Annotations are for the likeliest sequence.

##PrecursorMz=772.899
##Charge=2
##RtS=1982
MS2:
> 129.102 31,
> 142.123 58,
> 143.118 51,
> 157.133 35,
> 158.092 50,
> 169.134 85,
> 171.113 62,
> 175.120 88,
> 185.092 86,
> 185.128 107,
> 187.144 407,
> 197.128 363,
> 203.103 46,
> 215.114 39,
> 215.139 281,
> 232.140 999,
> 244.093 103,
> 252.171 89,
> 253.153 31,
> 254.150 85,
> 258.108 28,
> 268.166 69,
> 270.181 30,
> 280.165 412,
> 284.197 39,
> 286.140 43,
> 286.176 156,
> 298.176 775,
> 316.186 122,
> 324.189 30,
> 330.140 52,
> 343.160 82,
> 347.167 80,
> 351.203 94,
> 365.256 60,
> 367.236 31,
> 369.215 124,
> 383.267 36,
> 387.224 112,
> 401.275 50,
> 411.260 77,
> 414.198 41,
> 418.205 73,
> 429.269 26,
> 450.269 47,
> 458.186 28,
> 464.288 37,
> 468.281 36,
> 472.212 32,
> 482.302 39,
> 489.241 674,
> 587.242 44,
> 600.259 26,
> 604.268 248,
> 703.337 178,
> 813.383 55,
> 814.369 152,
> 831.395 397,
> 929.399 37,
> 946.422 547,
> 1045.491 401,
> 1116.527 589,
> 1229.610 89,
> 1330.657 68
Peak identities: {"y2": 232.14, "b3-H2O": 298.18, "y5": 489.24, "y11": 1116.53, "y9": 946.42, "a2": 187.14, "y10": 1045.49, "y8": 831.40, "b2-H2O": 197.13, "b2": 215.14, "y6": 604.27, "y7": 703.34, "int(TIA)": 286.18, "y8-NH3": 814.37, "b3": 316.19, "int(TTIA)": 387.22, "int(IA)": 185.13, "int(DQ)": 244.09, "y12": 1229.61, "y1": 175.12, "int(TT-H2O)": 185.09, "int(VDQ)": 343.16, "y3": 347.17, "b4-H2O": 411.26, "y4": 418.21, "int(TIA-H2O)": 268.17, "y13": 1330.66, "int(AV)": 171.11, "y8-H2O": 813.38, "y3-NH3": 330.14, "int(AV-CO)": 143.12, "y1-NH3": 158.09, "a4": 401.28, "int(TT)": 203.10, "y6-NH3": 587.24, "int(AVD)": 286.14, "int(AVDQ)": 414.20, "y2-NH3": 215.11, "b5-H2O": 482.30, "int(IAV)": 284.20, "y9-NH3": 929.40, "int(IA-CO)": 157.13, "y5-NH3": 472.21, "int(DQVD)": 458.19, "int(DAA)": 258.11, "b4": 429.27}
Putative IDs:
* LTTIAVDQVDAADGR	99%
Formula: C64H109N19O25
Residues the ladder does not order: L1-T2

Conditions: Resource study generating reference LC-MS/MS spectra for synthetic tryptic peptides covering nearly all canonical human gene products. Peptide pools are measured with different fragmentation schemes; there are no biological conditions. Fragmentation mode: HCD. Source: synthetic peptides.